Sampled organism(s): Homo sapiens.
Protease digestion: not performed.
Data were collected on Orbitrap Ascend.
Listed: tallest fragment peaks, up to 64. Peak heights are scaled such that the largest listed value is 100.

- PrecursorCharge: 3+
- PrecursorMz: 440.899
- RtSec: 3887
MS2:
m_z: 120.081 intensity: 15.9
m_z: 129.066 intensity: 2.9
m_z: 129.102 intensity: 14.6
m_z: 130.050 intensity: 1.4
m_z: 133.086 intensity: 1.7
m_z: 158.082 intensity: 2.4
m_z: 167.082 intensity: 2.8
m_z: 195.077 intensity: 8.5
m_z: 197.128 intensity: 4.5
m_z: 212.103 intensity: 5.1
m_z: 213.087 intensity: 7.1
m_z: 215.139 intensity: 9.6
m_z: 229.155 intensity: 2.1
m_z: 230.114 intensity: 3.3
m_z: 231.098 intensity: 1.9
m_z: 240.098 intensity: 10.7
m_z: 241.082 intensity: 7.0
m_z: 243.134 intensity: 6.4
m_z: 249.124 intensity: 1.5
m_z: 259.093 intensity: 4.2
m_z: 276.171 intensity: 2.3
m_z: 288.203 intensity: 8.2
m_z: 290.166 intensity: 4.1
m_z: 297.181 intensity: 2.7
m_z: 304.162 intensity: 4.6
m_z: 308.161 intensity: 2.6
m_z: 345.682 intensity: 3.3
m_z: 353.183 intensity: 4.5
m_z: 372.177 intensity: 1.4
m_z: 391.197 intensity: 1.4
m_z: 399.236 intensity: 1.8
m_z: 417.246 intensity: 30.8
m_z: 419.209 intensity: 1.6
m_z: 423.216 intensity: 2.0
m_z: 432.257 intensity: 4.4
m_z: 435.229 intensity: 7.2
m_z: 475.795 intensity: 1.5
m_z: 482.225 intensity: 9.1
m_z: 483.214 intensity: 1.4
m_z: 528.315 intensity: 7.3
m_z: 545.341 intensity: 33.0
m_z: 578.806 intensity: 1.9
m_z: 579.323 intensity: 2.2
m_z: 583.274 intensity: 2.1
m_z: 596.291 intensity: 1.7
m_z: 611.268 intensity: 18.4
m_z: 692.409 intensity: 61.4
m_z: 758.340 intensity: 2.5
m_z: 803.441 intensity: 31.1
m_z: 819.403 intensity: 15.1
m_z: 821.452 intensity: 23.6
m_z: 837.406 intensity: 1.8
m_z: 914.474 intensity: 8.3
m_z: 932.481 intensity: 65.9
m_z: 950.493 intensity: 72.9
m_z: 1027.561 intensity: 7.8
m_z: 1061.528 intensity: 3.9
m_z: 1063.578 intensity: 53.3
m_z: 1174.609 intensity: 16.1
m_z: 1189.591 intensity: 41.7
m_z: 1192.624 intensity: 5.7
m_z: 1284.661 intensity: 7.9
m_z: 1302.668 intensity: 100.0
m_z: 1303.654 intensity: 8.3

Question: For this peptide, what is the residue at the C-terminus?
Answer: Leucine or isoleucine, symbol L/I.

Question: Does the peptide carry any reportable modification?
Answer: No modifications to list.

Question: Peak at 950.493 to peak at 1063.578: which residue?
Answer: Observed 113.085, residue mass 113.084, matched to leucine or isoleucine (L/I).

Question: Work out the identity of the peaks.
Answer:
288.203 → y(2) +RL
417.246 → y(3) +E
545.341 → y(4) +K
692.409 → y(5) +F
821.452 → y(6) +E
950.493 → y(7) +E
1063.578 → y(8) +I
1192.624 → y(9) +E
1189.591 → b(9)
399.236 → y(3)-H2O
528.315 → y(4)-NH3
803.441 → y(6)-H2O
932.481 → y(7)-H2O
1174.609 → y(9)-H2O
240.098 → b(2)-H2O
241.082 → b(2)-NH3
353.183 → b(3)-H2O
482.225 → b(4)-H2O
483.214 → b(4)-NH3
611.268 → b(5)-H2O
758.340 → b(6)-H2O
230.114 → a(2)
215.139 → int. EI-CO
231.098 → int. EE-CO
243.134 → int. EI
259.093 → int. EE
276.171 → int. FK
372.177 → int. EIE
120.081 → immonium F

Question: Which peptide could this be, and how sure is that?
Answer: QEIEEFKERL (99%)